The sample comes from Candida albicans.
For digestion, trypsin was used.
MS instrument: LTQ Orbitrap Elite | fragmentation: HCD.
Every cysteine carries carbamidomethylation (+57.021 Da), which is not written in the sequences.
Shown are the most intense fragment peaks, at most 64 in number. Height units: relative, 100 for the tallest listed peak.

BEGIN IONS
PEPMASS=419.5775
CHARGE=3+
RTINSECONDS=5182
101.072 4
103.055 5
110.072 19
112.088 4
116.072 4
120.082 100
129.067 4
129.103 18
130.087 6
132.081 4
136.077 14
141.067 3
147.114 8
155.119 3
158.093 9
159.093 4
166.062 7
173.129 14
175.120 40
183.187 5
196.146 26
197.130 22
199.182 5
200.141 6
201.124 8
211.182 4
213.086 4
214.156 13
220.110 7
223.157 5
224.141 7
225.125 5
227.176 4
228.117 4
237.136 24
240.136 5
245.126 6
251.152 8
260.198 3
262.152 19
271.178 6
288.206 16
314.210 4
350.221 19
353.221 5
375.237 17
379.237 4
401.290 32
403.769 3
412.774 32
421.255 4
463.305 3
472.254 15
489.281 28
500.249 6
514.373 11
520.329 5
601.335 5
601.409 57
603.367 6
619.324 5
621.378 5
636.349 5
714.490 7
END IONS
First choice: VHLLGTFNLSR, very strong, 99%
Mods: none
Formula: C57H93N17O15
Calculated monoisotopic mass: 1255.7037 Da
Share of listed intensity explained: 50%
Bond coverage: 9 of 10
Protein: Peroxisomal hydratase-dehydrogenase-epimerase (FOX2, A0A1D8PJ13)
Position in protein: 425-435
Residues the ladder does not order: V1-H2
Fragment matches:
120.08: imm. F
175.12: y1
489.28: y4
237.14: b2
262.15: y2
350.22: b3
110.07: imm. H
375.24: y3
472.25: y4-NH3
173.13: int(LS-CO)
158.09: y1-NH3
201.12: int(LS)
251.15: int(HL)
603.37: b6-H2O
245.13: y2-NH3
199.18: int(LL-CO)
621.38: b6
520.33: b5
619.32: y5-NH3
636.35: y5
223.16: int(HL-CO)
227.18: int(LL)
421.26: int(HLLG)
112.09: imm. R-NH3
463.31: b4